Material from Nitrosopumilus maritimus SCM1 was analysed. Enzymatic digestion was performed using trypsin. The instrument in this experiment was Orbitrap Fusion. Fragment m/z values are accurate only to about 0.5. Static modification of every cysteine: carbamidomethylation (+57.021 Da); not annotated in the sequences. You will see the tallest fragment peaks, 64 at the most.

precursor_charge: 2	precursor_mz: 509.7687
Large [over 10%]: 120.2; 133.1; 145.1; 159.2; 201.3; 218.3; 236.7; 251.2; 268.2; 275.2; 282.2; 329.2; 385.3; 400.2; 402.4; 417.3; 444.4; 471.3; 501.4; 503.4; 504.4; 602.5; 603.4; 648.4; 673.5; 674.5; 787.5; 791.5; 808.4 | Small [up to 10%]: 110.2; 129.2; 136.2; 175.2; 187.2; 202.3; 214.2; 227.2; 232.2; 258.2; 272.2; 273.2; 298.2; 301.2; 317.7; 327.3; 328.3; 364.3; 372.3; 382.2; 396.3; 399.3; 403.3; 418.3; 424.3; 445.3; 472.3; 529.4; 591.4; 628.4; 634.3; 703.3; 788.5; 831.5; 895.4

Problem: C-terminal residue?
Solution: That is arginine (R).

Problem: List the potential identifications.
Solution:
* SGSNAVTGAVR (99%)

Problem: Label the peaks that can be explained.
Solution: 145.1 = b(2) | 175.2 = y(1) | 214.2 = b(3)-H2O | 232.2 = b(3) | 327.3 = y(3)-H2O | 329.2 = b(4)-NH3 | 385.3 = y(4)-NH3 or y(8)-H2O^2 | 399.3 = b(5)-H2O | 400.2 = b(5)-NH3 | 402.4 = y(4) | 403.3 = y(4) iso1 | 417.3 = b(5) | 418.3 = b(5) iso1 | 503.4 = y(5) | 504.4 = y(5) iso1 | 602.5 = y(6) | 603.4 = y(6) iso1 | 673.5 = y(7) | 787.5 = y(8) | 788.5 = y(8) iso1

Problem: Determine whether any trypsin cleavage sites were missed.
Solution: No.

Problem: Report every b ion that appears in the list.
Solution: b2, b3 and b5.

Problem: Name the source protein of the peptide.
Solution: Aminotransferase class-III (Nmar_0148, A9A1S7), residues 123 to 133.

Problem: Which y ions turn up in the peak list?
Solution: y1, y4, y5, y6, y7 and y8.